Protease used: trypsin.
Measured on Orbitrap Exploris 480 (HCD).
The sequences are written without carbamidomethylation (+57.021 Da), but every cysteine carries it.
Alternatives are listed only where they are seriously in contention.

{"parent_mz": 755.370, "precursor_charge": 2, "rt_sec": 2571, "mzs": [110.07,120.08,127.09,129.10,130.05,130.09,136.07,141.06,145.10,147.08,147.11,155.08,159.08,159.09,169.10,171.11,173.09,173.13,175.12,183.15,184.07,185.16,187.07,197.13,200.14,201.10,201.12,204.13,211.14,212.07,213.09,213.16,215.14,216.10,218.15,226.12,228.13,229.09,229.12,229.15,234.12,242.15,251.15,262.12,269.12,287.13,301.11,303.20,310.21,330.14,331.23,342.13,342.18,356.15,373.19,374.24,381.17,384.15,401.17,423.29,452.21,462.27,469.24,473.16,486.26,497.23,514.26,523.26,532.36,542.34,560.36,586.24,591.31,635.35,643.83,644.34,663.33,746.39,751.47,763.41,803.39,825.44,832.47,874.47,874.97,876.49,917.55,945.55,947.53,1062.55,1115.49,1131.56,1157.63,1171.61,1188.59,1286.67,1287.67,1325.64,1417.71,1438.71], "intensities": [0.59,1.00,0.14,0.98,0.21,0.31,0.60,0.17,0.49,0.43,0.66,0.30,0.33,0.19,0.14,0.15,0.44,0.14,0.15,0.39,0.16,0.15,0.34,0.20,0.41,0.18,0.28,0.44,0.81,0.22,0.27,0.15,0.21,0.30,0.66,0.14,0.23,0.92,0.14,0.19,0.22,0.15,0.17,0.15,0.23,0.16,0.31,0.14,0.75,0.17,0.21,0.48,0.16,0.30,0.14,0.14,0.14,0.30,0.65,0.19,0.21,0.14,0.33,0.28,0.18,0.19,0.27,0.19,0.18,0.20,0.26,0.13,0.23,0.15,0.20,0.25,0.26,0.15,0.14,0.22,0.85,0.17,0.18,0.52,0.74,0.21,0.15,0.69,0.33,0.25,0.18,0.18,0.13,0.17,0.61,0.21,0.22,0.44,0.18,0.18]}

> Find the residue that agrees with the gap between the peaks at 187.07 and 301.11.
The gap comes to 114.04. The residue that fits is asparagine (N), residue mass 114.04.

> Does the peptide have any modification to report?
No, none to report.

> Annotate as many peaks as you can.
147.11 [y1 +K]; 204.13 [y2 +G]; 303.20 [y3 +V]; 374.24 [y4 +A]; 635.35 [y6 +NF]; 763.41 [y7 +Q]; 876.49 [y8 +I]; 947.53 [y9 +A]; 1062.55 [y10 +D]; 187.07 [b2 +DA]; 301.11 [b3 +N]; 129.10 [y1-H2O]; 130.09 [y1-NH3]; 746.39 [y7-NH3]; 159.08 [a2]; 120.08 [immonium F]

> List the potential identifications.
DANFDAIQNFAVGK (99%)

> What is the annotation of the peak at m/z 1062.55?
The identity of the m/z 1062.55 peak is y10: the last 10 residues (DAIQNFAVGK), charge 1+.

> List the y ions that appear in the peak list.
y1, y2, y3, y4, y6, y7, y8, y9 and y10.

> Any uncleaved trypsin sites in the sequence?
No.